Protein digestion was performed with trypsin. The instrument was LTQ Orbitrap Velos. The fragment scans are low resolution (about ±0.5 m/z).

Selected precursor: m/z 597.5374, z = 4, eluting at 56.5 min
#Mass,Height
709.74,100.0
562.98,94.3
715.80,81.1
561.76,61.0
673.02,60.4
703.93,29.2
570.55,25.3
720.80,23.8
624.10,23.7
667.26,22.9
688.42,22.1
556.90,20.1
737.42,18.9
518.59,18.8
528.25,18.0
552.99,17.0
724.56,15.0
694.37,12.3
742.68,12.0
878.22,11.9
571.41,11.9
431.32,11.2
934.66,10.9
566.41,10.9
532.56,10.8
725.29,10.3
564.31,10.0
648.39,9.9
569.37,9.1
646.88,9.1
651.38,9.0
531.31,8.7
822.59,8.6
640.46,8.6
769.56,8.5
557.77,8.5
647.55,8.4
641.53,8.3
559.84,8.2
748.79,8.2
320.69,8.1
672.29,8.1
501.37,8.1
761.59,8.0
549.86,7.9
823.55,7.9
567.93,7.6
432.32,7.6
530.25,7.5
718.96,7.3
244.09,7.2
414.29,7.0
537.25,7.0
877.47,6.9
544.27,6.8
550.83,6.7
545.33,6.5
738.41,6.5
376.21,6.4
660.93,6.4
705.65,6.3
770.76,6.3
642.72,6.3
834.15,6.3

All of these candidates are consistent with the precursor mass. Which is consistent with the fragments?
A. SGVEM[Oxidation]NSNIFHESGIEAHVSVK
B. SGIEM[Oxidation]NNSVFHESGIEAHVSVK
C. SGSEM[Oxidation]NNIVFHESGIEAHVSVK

Candidate A. Matched b and y ion counts: 17 for A, 12 for B and 12 for C.

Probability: 0.99
Peak annotations:
569.37	y5
640.46	y6
769.56	y7
646.88	y12++
720.80	y13++
518.59	y14+++
834.15	y15++
877.47	y16++
934.66	y17++
244.09	b3
725.29	b13++
414.29	y4-H2O
715.80	b13-H2O++ or y19+++